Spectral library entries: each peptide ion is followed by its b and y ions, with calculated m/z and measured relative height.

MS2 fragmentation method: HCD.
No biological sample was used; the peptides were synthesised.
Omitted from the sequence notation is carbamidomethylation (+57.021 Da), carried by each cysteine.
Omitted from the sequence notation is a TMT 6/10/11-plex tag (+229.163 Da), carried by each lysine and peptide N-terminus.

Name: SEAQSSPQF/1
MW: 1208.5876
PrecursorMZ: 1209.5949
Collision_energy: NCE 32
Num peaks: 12
294.145 2 y2
317.202 7 b1
391.198 19 y3
446.245 28 b2
478.230 4 y4
517.282 30 b3
645.341 68 b4
732.373 68 b5
764.357 1 y7
819.405 100 b6
916.457 3 b7
1044.516 22 b8

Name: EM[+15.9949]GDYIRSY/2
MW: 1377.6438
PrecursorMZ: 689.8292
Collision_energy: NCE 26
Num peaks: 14
182.081 3 y1
269.113 12 y2
359.213 13 b1
425.214 6 y3
506.248 3 b2
538.298 3 y4
555.776 26 b7^2
599.292 13 b8^2
678.297 67 b4
701.362 100 y5
841.360 17 b5
873.410 9 y7
954.444 14 b6
1020.445 9 y8

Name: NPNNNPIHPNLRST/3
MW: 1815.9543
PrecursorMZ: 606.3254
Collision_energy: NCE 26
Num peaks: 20
207.098 1 y2
344.213 15 b1
363.199 1 y3
412.722 55 y7^2
517.791 35 y9^2
555.309 7 b3
565.799 78 b8^2
574.812 3 y10^2
590.326 4 y5
631.834 1 y11^2
669.352 13 b4
687.378 100 y6
727.889 1 b11^2
737.381 7 y13^2
783.395 45 b5
824.437 54 y7
880.447 1 b6
937.521 4 y8
993.531 27 b7
1034.574 8 y9